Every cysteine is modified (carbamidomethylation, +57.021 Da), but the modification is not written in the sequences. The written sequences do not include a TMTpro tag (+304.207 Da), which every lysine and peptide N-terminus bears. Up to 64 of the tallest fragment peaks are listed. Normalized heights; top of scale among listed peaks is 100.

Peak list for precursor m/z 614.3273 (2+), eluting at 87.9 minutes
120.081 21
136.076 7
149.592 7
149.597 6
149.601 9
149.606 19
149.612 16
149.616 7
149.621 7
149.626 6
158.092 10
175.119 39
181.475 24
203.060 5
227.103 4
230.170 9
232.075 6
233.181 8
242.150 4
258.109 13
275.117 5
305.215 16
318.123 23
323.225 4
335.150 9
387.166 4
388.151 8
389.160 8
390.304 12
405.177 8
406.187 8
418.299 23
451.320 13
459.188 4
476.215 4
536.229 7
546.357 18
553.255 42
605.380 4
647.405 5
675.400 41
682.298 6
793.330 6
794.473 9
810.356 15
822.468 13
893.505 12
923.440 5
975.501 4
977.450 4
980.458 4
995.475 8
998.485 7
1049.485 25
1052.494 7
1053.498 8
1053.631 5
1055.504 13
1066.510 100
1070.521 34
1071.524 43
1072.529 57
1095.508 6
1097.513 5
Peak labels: 175.12 [y1 +R], 335.15 [y2 +C], 406.19 [y3 +A], 553.26 [y4 +F], 682.30 [y5 +E], 810.36 [y6 +Q], 418.30 [b1 +L], 546.36 [b2 +Q], 675.40 [b3 +E], 822.47 [b4 +F], 893.51 [b5 +A], 158.09 [y1-17], 318.12 [y2-17], 389.16 [y3-17], 536.23 [y4-17], 793.33 [y6-17], 390.30 [a1], 647.41 [a3], 794.47 [a4], 387.17 [int. QEF-18], 405.18 [int. QEF], 476.22 [int. QEFA], 120.08 [imm. F], 305.22 [whole tag]
Best match: LQEFACR
Estimated probability: 0.65
Competing matches: IQEFACR (confidence 0.30)
Mass alone cannot separate the I and L versions.
Neutral mass: 1226.640 Da

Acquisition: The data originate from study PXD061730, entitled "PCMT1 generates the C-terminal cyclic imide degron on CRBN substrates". The study's record names Homo sapiens and Mus musculus. Sample details: run type: fraction series; material: hippocampus; tmt channels: wild type and Crbn knockout mice (4 each); fraction: 10. Digestion enzyme: trypsin. Mass spectrometer Orbitrap Eclipse, fragmentation HCD.